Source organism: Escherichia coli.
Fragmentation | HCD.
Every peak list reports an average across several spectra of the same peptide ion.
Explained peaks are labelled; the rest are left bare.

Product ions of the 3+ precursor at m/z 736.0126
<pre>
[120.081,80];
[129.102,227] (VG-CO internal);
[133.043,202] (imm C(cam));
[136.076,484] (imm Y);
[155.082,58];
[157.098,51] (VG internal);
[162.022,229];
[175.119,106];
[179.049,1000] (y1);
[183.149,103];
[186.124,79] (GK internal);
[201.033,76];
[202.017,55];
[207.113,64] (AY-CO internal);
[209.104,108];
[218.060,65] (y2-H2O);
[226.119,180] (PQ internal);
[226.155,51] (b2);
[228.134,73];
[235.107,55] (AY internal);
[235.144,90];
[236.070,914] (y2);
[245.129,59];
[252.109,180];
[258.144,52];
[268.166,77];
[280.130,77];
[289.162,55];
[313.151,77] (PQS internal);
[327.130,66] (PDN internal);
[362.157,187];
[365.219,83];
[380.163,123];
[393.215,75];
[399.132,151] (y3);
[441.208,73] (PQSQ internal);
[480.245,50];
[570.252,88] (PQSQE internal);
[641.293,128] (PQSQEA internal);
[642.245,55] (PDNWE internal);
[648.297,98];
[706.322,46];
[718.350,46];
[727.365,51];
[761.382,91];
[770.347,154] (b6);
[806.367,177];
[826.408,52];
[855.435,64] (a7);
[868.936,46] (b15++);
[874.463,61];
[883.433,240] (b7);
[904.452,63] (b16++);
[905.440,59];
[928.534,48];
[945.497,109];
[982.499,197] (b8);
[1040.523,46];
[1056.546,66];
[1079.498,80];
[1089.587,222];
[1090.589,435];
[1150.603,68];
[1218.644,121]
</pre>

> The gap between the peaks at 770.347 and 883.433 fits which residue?
It works out to 113.086, which fits leucine or isoleucine (L/I) (residue mass 113.084).

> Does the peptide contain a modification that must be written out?
Yes. Mods: carbamidomethylation on C19.

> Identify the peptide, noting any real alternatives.
KPDNWEIVGKPQSQEAYGC(cam) (confident, 99%)